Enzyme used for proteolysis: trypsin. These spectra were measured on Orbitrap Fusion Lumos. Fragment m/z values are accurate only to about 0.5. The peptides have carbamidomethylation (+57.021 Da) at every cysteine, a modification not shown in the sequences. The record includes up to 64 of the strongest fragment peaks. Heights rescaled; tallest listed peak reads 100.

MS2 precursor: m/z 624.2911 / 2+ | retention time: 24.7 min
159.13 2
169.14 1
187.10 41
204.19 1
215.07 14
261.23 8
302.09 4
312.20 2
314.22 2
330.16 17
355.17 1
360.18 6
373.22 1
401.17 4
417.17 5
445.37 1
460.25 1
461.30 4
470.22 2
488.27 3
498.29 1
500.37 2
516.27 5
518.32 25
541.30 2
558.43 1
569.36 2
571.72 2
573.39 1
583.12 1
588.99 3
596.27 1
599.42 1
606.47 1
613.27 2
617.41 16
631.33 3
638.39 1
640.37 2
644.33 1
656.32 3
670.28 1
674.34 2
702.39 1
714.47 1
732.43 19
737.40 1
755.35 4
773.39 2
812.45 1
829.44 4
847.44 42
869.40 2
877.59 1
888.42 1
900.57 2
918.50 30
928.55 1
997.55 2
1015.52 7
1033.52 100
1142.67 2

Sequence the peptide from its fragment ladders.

Precursor at m/z 624.2911 and 2+, hence neutral mass 1246.568 Da.

Here is the y series, read from the C-terminus and starting from water plus a proton (19.018):
y? 261.23: +242.21 = possibly E + L/I, or K/Q + N (order not shown)
y? 360.18: +98.95 = V
y? 461.30: +101.12 = T
y? 518.32: +57.02 = G
y? 617.41: +99.09 = V
y? 732.43: +115.02 = D
y? 847.44: +115.01 = D
y? 918.50: +71.06 = A
y? 1033.52: +115.02 = D
How far from the last y ion to MH+? 214.05 = possibly D + V, or L/I + T (order not shown)

Starting from a proton (1.007), the b series reads from the N-terminus:
b2 215.07: +214.06 = possibly D + V, or L/I + T (order not shown)
b3 330.16: +115.09 = D
b4 401.17: +71.01 = A
b5 516.27: +115.10 = D
b6 631.33: +115.06 = D

Partial sequence: (214.06 Da)DADDVGTV(242.21 Da).

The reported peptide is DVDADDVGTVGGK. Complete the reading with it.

DV weighs 214.095, for the gap of 214.06.
GGK weighs 242.138, for the gap of 242.21.
Total: 1246.568 Da calculated, 1246.568 Da from the precursor.

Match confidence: 0.99
Matched peaks: 261.23: y_3 +GGK; 360.18: y_4 +V; 461.30: y_5 +T; 518.32: y_6 +G; 617.41: y_7 +V; 732.43: y_8 +D; 847.44: y_9 +D; 918.50: y_10 +A; 1033.52: y_11 +D; 215.07: b_2 +DV; 330.16: b_3 +D; 401.17: b_4 +A; 516.27: b_5 +D; 631.33: b_6 +D; 500.37: y_6-H2O; 829.44: y_9-H2O; 1015.52: y_11-H2O; 187.10: a_2; 302.09: a_3; 488.27: a_5